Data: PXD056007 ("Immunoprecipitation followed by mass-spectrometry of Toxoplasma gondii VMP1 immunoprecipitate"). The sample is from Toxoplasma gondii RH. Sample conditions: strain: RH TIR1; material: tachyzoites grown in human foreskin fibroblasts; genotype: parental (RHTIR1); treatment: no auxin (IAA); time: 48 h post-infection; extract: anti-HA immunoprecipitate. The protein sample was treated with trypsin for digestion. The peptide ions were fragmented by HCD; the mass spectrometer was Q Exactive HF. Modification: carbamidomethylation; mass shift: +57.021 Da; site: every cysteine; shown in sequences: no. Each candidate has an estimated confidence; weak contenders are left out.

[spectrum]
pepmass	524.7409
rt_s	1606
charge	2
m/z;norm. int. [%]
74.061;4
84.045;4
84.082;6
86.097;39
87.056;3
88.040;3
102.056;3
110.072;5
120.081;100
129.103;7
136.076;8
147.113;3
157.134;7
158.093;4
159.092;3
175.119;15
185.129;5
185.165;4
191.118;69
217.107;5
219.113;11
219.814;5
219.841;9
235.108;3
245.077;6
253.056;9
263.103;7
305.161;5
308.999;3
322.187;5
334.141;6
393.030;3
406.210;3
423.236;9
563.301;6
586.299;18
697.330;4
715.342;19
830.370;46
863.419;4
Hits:
  AFDEYTFR: 0.99
Modified residues: none
Molecular formula: C49H65N11O15
Mass error: +1.0 ppm
Explained intensity: 74%
Bonds covered: 6 of 7
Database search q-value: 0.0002
Order taken from the database: A1-F2
Fragment ions: F immonium at 120.081 | a2 at 191.118 | y6 at 830.370 | y5 at 715.342 | y4 at 586.299 | y1 at 175.119 | b2 at 219.113 | y3 at 423.236 | Y immonium at 136.076 | int FD at 263.103 | b3 at 334.141 | int DE at 245.077 | y2-NH3 at 305.161 | y2 at 322.187 | T immonium at 74.061 | y1-NH3 at 158.093 | E-H2O immonium at 84.045 | y5-H2O at 697.330 | int FD-CO at 235.108 | y3-NH3 at 406.210 | E immonium at 102.056 | D immonium at 88.040